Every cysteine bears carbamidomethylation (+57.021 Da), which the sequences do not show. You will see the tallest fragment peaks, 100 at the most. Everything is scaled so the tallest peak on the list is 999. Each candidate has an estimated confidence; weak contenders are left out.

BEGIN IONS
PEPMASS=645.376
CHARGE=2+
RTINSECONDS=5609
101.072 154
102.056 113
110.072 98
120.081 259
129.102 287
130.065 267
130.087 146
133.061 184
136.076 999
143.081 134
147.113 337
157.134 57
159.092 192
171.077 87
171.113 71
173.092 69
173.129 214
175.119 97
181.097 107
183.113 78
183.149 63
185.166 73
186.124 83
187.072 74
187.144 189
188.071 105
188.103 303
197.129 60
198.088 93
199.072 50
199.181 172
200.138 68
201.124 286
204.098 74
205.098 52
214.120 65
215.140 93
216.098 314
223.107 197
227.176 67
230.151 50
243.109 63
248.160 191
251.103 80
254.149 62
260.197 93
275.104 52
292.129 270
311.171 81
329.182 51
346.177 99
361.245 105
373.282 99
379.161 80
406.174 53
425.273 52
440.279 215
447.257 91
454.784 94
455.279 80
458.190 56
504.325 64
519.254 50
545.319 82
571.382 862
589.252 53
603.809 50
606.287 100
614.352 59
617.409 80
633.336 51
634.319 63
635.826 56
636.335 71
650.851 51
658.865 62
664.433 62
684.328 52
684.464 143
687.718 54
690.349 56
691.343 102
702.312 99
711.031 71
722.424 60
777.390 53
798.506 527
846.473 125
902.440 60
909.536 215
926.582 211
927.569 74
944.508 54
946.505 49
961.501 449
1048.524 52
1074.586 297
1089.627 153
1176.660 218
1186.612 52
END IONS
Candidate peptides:
#1 ISYQNIPLLTK, 99%
PTMs: none; Formula: C60H100N14O17; Theoretical neutral mass: 1288.7391 Da; Matched intensity: 42%; Bonds covered: 8 of 10; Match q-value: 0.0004; Protein match: Nonsense-mediated mRNA decay protein 2 (NMD2, P38798); Location: 624-634; Stretches of unproven order: Y3-Q4, P7-L8
Fragment matches:
imm Y 136.076
y5 571.382
y7 798.506
y1 147.113
y1-H2O 129.102
b2 201.124
y10 1176.660
y8-NH3 909.536
a2 173.129
y2 248.160
imm Q 101.072
y9 1089.627
y1-NH3 130.087
y6 684.464
y3 361.245
b5 606.287
b3-H2O 346.177
y8-H2O++ 454.784
y9++ 545.319
y8-NH3++ 455.279
int(SYQ) 379.161
b2-H2O 183.113
int(YQN) 406.174
int(PLLT) 425.273
y2-H2O 230.151
int(YQNI) 519.254

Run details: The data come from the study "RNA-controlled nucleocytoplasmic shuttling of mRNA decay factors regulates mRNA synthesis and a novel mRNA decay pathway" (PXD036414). Source species: Saccharomyces cerevisiae. Recorded for this sample: treatment: anti-FLAG pull-down (bait Xrn1-FLAG); extract: SDS-PAGE in-gel tryptic digest. Proteins were proteolysed with trypsin. Note that the data were acquired on Q Exactive with HCD fragmentation.